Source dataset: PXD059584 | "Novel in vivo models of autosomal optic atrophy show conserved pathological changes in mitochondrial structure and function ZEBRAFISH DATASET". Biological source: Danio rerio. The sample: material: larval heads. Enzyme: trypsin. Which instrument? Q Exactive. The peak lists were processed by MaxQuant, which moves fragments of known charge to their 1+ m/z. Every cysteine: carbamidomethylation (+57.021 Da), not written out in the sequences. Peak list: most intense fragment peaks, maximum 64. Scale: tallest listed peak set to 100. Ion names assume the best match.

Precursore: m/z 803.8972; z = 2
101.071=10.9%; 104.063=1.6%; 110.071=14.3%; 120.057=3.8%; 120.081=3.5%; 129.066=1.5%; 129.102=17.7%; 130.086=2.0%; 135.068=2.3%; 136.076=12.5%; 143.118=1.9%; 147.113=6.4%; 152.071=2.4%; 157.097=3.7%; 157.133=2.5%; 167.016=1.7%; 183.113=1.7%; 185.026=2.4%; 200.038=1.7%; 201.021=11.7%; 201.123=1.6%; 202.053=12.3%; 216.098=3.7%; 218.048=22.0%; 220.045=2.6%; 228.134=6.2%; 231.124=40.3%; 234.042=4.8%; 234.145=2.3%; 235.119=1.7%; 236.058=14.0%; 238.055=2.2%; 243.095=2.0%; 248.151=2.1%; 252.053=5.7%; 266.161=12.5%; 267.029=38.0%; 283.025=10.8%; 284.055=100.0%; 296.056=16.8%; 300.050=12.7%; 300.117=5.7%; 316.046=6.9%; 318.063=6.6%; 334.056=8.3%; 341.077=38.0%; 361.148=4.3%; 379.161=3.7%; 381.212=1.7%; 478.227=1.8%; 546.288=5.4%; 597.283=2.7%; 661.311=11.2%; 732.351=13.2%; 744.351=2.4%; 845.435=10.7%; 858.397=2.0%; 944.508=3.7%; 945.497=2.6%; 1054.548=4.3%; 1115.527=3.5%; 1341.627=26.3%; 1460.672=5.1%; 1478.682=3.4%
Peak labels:
| m/z | ion |
|---|---|
| 147.11 | y1 +K |
| 234.15 | y2 +S |
| 381.21 | y3 +F |
| 597.28 | y5 +SE |
| 744.35 | y6 +F |
| 858.40 | y7 +N |
| 1115.53 | y10 +ASV |
| 1341.63 | y12 +PE |
| 1478.68 | y13 +H |
| 266.16 | b2 +KH |
| 1460.67 | b13 |
| 129.10 | y1-H2O |
| 130.09 | y1-NH3 |
| 248.15 | b2-H2O |
| 845.44 | b8-H2O |
| 110.07 | immonium H |
| 120.08 | immonium F |
Interpretation: KHPEASVNFSEFSK
Posterior probability: 99%
Mods: none
Mass error: +0.7 ppm
Cleavages seen: 9 of 13
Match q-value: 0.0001
Protein match: High mobility group box 1b (hmgb1b, X1WFI9)
Taxon: Danio rerio
Order not shown by the fragments: P3-E4, A5-V7, S10-E11